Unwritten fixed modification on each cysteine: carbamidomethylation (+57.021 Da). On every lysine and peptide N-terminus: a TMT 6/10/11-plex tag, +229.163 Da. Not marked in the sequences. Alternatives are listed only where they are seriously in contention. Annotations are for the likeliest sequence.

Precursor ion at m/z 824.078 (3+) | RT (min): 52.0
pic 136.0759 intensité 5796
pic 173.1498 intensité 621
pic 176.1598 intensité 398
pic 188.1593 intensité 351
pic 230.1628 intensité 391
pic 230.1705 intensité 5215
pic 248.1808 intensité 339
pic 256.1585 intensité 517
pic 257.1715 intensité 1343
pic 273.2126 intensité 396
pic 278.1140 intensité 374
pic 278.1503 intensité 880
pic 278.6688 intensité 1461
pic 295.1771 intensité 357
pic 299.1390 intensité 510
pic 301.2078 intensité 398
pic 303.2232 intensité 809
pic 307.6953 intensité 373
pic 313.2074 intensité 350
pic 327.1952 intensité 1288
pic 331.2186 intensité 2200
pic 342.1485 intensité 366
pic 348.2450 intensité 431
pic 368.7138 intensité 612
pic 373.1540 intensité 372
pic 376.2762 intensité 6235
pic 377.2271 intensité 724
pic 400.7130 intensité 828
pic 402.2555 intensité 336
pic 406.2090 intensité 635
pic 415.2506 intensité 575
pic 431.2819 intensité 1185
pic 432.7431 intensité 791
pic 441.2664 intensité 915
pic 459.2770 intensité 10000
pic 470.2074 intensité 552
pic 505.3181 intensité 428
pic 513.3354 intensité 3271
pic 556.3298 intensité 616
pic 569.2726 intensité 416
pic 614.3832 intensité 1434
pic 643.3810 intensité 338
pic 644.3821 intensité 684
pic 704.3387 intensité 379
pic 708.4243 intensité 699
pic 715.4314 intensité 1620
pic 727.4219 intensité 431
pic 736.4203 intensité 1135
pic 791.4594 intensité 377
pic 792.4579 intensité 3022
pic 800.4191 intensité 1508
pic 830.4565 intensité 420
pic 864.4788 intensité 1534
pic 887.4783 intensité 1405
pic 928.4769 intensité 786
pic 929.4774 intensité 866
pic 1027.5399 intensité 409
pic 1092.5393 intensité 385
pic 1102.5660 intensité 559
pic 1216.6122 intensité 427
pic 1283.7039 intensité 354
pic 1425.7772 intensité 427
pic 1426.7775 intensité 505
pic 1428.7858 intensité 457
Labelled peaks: immonium Y = 136.0759, cleaved tag = 230.1705, y(2)++ = 257.1715, int YN = 278.1140, a(1) = 303.2232, y(3)++ = 307.6953, b(1) = 331.2186, int PPM[+15.9949] = 342.1485, int PM[+15.9949]Q = 373.1540, y(1) = 376.2762, a(2) = 431.2819, b(2)-H2O = 441.2664, b(2) = 459.2770, int QPPM[+15.9949] = 470.2074, y(2) = 513.3354, b(3) = 556.3298, y(3) = 614.3832, y(4) = 715.4314, b(5)-CH4SO = 736.4203, b(5) = 800.4191, y(5) = 830.4565, b(6)-CH4SO = 864.4788, y(6) = 887.4783, b(6) = 928.4769, b(6) isotope = 929.4774, b(7)-CH4SO = 1027.5399, y(8) = 1102.5660, y(9) = 1216.6122
Putative IDs: {"TQPPM[+15.9949]QYYNSQGDTTHK": "almost certain, 99%"}
PTMs: oxidation on M5; Formula: C101[13C]8H166N26[15N]2O35S; Intensity explained: 70%; Residues the ladder does not order: P4-M5, S10-Q11

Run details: Organism of origin: Mus musculus. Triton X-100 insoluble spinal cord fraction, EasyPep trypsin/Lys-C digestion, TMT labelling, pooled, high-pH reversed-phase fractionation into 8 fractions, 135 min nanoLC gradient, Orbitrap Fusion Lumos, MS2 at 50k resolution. Sample conditions: material: spinal cord, Triton X-100 insoluble fraction; extract: 0.5% Triton X-100 insoluble fraction. Proteolysis was carried out with trypsin. Spectra from Orbitrap Fusion Lumos.